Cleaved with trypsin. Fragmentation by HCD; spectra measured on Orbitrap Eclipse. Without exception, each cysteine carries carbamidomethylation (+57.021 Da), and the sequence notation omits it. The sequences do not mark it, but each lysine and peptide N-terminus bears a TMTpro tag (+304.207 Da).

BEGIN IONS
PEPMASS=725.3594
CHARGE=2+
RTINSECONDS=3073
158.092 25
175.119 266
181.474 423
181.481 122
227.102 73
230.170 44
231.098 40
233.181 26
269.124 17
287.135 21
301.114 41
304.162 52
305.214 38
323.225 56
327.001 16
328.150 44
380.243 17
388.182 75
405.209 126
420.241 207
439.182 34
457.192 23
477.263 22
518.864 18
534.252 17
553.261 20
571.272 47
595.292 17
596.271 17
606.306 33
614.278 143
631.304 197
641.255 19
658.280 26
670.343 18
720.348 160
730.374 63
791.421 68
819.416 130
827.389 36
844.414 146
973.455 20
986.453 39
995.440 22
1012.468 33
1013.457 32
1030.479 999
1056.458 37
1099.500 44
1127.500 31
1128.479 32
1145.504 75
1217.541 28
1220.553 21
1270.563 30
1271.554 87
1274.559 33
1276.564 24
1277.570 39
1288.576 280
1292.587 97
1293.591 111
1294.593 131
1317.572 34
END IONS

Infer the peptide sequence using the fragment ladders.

Precursor m/z 725.3594, charge 2+, neutral mass 1448.704 Da.

y ladder as read from the C-terminus, with water plus a proton (19.018) as the base:
y1 175.119: +156.101 = R
y2 304.162: +129.043 = E
y3 405.209: +101.047 = T
y4 534.252: +129.043 = E
y5 631.304: +97.052 = P
y6 730.374: +99.070 = V
y7 844.414: +114.040 = N
y8 973.455: +129.041 = E
y9 1030.479: +57.024 = G
What remains between the final y ion and the whole peptide (MH+)? 419.23 = a gap consistent with D, after taking off the terminal +304.21

b-ion series, N-terminus onward, starting at 1.007 (a proton):
b1 420.241: +419.234 = a gap consistent with D, after taking off the terminal +304.21
b2 477.263: +57.022 = G
b3 606.306: +129.043 = E
b4 720.348: +114.042 = N
b5 819.416: +99.068 = V

What the steps support is [419.234 Da]GENVPETER; they leave the rest open.

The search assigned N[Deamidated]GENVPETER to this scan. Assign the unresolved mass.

- [TMTpro]-N[Deamidated]: calculated 419.234, observed 419.234
The whole peptide comes to 1448.707 Da, against 1448.704 measured.

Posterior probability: 0.99
Fragment annotation:
175.12 → y1
304.16 → y2
405.21 → y3
534.25 → y4
631.30 → y5
730.37 → y6
844.41 → y7
973.46 → y8
1030.48 → y9
420.24 → b1
477.26 → b2
606.31 → b3
720.35 → b4
819.42 → b5
158.09 → y1-NH3
287.14 → y2-NH3
388.18 → y3-NH3
614.28 → y5-NH3
827.39 → y7-NH3
1012.47 → y9-H2O
1013.46 → y9-NH3
791.42 → a5
227.10 → internal-PE
231.10 → internal-ET
301.11 → internal-GEN
328.15 → internal-PET
457.19 → internal-PETE
305.21 → cleaved tag